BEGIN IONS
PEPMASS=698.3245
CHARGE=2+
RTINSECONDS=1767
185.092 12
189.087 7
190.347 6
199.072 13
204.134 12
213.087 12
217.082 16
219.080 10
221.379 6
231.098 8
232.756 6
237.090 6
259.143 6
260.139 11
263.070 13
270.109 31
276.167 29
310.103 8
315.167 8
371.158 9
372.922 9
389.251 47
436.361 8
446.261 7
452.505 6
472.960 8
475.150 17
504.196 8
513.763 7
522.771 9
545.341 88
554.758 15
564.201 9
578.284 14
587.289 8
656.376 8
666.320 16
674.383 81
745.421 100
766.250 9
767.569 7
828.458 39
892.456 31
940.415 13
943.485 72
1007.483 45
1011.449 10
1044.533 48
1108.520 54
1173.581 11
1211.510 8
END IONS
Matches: {"ASETDM[Oxidation]AEGVITR": 0.99}
Modified residues: oxidation on M6; Mass error: -0.2 ppm; Intensity explained: 70%; Bond coverage: 7 of 12; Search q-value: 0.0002; Species: Chlorobaculum tepidum; Order not shown by the fragments: A1-T4, G9-V10, T12-R13
Assignments:
- 189.087: internal SE-CO
- 199.072: internal SE-H2O
- 213.087: internal ET-H2O
- 217.082: internal SE
- 219.080: internal M[Oxidation]A
- 231.098: internal ET
- 259.143: y2-NH3
- 263.070: internal DM[Oxidation]
- 270.109: b3-H2O
- 276.167: y2
- 371.158: b4-H2O
- 389.251: y3
- 504.196: b5
- 545.341: y5
- 656.376: y6-H2O
- 674.383: y6
- 745.421: y7
- 828.458: y8-CH4SO
- 892.456: y8
- 943.485: y9-CH4SO
- 1007.483: y9
- 1044.533: y10-CH4SO
- 1173.581: y11-CH4SO

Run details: The specimen is from Chlorobaculum tepidum TLS. Conditions of this sample: material: extracellular sulfur globules; time: 40 hours post incubation. The digestion used trypsin. Ions fragmented via HCD.